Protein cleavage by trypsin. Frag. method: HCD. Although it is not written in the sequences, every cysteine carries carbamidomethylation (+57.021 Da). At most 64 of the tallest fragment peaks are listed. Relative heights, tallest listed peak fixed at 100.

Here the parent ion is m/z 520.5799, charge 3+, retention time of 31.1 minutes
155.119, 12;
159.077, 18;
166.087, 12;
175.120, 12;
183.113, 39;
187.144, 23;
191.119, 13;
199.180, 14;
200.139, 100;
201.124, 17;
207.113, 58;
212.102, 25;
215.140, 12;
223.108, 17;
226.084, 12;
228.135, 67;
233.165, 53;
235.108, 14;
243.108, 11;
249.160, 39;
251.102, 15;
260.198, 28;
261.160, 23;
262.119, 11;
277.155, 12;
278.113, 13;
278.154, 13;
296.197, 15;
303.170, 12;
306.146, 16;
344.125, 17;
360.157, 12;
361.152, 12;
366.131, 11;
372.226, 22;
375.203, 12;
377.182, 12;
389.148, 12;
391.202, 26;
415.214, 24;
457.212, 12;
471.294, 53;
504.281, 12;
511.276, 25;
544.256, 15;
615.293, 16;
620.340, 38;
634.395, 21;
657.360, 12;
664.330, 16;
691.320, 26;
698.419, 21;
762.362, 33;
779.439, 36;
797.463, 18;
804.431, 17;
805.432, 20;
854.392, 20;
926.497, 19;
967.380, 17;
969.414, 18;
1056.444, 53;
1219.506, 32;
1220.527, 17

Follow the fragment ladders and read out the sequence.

With m/z 520.5799 and charge 3+, the precursor has a neutral mass of 1558.718 Da.

Reading from the C-terminal end, the y series starts at water plus a proton (19.018):
y2 278.154: +259.136 = possibly K + M (order not shown)
y3 415.214: +137.060 = H
y4 544.256: +129.042 = E
y5 691.320: +147.064 = F
y6 854.392: +163.072 = Y
y7 969.414: +115.022 = D
y8 1056.444: +87.030 = S
y9 1219.506: +163.062 = Y
The gap from the last y ion to the whole peptide (MH+) is 340.22, which corresponds to a stretch that the mass alone does not identify

The b-ion series, read from the N-terminus, with a start of 1.007 (one proton):
b2 228.135: +227.128 = possibly A + R, or L/I + N, or Q + V (order not shown)
b4 504.281: +276.146 = possibly L/I + Y (order not shown)

Between the cleavages of b 228.135 and y 1219.506, by the precursor mass: 113.09 = L/I

These steps get as far as <gap 227.128>LYSDYFEH<gap 259.136>, leaving the gaps open. L = Leu or Ile.

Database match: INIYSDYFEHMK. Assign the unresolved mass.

The gap of 227.128 is IN, calculated 227.127.
The gap of 259.136 is MK, calculated 259.135.
Calculated mass 1558.713 Da; observed 1558.718 Da.

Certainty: 0.99
Identified fragments:
- 200.139: a2
- 228.135: b2
- 1056.444: y8
- 1219.506: y9
- 691.320: y5
- 391.202: int NIY
- 415.214: y3
- 854.392: y6
- 969.414: y7
- 544.256: y4
- 278.154: y2
- 504.281: b4
- 366.131: int YSD